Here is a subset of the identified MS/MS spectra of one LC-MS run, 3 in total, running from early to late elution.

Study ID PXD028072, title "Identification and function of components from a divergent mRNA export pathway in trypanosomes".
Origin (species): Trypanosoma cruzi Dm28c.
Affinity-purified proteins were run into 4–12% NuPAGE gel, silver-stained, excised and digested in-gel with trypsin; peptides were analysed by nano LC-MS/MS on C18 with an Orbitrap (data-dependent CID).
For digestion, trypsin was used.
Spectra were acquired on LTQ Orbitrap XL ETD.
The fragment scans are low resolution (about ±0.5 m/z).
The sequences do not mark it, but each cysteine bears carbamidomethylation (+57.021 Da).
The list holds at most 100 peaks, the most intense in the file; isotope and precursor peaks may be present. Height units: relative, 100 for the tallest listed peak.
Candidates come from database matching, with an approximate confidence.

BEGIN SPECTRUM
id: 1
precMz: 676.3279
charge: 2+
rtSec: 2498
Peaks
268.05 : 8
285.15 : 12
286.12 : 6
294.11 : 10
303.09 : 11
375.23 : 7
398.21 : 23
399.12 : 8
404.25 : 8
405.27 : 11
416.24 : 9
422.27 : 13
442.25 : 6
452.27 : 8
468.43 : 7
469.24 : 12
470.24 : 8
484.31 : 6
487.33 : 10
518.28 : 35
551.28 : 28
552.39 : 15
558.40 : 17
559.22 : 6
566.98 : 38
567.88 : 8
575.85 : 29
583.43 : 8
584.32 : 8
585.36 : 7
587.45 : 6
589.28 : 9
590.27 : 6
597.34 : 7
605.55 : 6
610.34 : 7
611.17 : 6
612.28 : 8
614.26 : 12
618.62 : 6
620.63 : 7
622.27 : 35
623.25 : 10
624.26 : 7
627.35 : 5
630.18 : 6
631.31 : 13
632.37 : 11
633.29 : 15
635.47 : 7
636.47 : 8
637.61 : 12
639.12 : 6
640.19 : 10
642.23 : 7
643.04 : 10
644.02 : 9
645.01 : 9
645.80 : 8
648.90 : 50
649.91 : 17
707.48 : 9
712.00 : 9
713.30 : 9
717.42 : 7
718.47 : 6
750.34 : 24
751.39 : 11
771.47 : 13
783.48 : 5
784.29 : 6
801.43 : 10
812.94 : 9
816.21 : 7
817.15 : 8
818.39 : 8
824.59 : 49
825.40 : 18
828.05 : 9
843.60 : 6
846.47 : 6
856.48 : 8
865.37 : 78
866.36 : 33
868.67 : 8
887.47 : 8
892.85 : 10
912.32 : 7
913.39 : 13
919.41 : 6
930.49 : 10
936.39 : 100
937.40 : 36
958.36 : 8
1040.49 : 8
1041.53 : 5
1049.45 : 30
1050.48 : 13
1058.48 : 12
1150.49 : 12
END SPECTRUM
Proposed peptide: SNTLADQAEQFK
Chance of being right: 0.99
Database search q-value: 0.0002
Fragment annotation: 294.11 y2, 422.27 y3, 551.28 y4, 622.27 y5, 750.34 y6, 865.37 y7, 936.39 y8, 1049.45 y9, 1150.49 y10, 575.85 y10^2, 303.09 b3, 416.24 b4, 487.33 b5, 801.43 b8, 930.49 b9, 1058.48 b10, 404.25 y3-H2O, 919.41 y8-NH3, 285.15 b3-H2O, 398.21 b4-H2O, 469.24 b5-H2O, 713.30 b7-NH3, 784.29 b8-NH3, 912.32 b9-H2O, 913.39 b9-NH3, 1040.49 b10-H2O, 623.25 y5 isotope, 751.39 y6 isotope, 866.36 y7 isotope, 937.40 y8 isotope, 1050.48 y9 isotope

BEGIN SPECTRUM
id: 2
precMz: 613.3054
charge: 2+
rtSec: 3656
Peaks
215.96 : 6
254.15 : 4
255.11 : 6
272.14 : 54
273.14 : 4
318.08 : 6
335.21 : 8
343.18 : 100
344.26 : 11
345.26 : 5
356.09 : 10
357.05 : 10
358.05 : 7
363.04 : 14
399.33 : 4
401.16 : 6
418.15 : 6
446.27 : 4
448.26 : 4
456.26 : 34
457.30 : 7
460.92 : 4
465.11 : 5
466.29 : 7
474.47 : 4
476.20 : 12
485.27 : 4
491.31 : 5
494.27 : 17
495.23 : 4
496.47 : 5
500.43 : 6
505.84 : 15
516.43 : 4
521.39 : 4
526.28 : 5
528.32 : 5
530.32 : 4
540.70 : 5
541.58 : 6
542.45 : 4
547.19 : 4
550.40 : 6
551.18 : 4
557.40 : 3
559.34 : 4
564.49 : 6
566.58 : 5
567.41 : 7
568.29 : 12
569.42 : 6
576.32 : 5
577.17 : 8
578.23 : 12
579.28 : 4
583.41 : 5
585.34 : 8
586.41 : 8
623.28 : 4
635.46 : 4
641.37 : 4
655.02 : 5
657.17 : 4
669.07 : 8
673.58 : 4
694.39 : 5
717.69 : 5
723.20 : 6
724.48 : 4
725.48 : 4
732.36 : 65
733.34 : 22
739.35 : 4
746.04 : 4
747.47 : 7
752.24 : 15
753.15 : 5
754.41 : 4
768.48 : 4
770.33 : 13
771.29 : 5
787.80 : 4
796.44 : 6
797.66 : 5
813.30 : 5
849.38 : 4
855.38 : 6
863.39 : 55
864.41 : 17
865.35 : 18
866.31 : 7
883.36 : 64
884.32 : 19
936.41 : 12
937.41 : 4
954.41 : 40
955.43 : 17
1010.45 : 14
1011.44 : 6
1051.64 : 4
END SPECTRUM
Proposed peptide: SGAFMEFLAPR
Chance of being right: 0.95
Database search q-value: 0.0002
Fragment annotation: 272.14 y2, 343.18 y3, 456.26 y4, 732.36 y6, 863.39 y7, 1010.45 y8, 505.84 y8^2, 363.04 b4, 494.27 b5, 623.28 b6, 770.33 b7, 883.36 b8, 954.41 b9, 254.15 y2-H2O, 255.11 y2-NH3, 585.34 y5-H2O, 476.20 b5-H2O, 752.24 b7-H2O, 865.35 b8-H2O, 936.41 b9-H2O, 335.21 a4, 457.30 y4 isotope, 495.23 b5 isotope, 733.34 y6 isotope, 753.15 b7-H2O isotope, 771.29 b7 isotope, 864.41 y7 isotope, 866.31 b8-H2O isotope, 884.32 b8 isotope, 937.41 b9-H2O isotope, 955.43 b9 isotope, 1011.44 y8 isotope

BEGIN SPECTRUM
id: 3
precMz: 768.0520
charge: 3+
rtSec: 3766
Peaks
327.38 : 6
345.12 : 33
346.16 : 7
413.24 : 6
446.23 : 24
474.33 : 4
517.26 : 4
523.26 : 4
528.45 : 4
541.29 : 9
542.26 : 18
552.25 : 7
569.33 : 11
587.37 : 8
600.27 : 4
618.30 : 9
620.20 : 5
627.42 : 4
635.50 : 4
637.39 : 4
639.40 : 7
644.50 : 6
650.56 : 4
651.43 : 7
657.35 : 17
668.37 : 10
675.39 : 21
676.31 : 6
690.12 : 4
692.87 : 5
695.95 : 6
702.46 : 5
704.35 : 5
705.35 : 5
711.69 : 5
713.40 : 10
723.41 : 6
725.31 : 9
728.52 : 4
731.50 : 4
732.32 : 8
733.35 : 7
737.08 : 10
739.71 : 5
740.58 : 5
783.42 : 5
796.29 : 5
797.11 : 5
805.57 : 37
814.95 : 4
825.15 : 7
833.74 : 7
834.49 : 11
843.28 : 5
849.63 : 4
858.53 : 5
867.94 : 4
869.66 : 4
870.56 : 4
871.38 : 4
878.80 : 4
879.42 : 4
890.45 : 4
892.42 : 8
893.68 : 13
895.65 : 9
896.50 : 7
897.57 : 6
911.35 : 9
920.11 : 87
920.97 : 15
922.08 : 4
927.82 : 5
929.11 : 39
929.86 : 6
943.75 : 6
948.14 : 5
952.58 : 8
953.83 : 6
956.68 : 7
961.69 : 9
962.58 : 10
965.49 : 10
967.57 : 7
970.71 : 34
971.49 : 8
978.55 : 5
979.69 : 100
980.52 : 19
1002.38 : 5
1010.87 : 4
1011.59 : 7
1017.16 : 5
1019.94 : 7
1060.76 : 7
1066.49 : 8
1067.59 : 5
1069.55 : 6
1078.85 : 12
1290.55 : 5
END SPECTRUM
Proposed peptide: VQNAGVVVEAVEETTTGTATPTQ
Chance of being right: 0.99
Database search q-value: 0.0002
Fragment annotation: 345.12 y3, 446.23 y4, 517.26 y5, 618.30 y6, 675.39 y7, 978.55 y10, 413.24 b4, 569.33 b6, 668.37 b7, 967.57 b10, 713.40 b14^2, 893.68 b18^2, 929.11 b19^2, 979.69 b20^2, 1078.85 b22^2, 600.27 y6-H2O, 657.35 y7-H2O, 552.25 b6-NH3, 879.42 b9-NH3, 805.57 b16-H2O^2, 920.11 b19-H2O^2, 970.71 b20-H2O^2, 541.29 a6, 676.31 y7 isotope